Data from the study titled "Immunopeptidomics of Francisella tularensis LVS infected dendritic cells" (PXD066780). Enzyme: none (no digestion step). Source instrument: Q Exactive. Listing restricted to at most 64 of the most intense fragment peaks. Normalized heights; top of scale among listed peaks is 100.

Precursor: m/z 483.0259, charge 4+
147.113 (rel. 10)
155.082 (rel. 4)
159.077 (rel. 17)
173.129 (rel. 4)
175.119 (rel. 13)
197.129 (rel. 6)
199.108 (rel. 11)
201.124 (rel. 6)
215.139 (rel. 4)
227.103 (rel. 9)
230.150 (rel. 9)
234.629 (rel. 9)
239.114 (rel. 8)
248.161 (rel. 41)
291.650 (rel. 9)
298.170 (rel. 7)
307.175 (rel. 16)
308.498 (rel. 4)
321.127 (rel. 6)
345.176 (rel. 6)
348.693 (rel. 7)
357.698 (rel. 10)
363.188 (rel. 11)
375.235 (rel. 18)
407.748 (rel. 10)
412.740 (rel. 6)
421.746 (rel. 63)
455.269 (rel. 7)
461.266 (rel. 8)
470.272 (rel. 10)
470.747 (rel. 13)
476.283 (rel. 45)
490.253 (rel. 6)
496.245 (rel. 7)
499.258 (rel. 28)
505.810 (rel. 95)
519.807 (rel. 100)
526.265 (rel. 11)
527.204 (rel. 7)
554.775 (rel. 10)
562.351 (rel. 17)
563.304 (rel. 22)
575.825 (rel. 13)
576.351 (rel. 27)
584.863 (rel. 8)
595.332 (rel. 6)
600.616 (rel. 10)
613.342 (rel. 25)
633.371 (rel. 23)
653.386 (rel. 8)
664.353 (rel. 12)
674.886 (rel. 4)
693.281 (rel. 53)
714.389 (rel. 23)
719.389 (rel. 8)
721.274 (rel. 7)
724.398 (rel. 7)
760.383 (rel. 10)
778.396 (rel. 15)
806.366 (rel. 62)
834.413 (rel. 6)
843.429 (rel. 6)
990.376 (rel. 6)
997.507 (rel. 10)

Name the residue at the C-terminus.
Residue: lysine (K).

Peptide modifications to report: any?
Modifications to report: none.

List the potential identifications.
VERRLTSPVINTSLDTK
ID confidence: near certain, 99%

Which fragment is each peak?
y(1) = 147.113 | y(2) = 248.161 | y(3) = 363.188 | y(5) = 563.304 | y(6) = 664.353 | y(7) = 778.396 | b(7)++ = 421.746 | b(8)++ = 470.272 | b(9)++ = 519.807 | b(10)++ = 576.351 | b(11)++ = 633.371 | y(2)-H2O = 230.150 | y(3)-H2O = 345.176 | y(7)-H2O = 760.383 | b(7)-H2O++ = 412.740 | b(8)-H2O++ = 461.266 | b(12)-H2O++ = 674.886 | a(2) = 201.124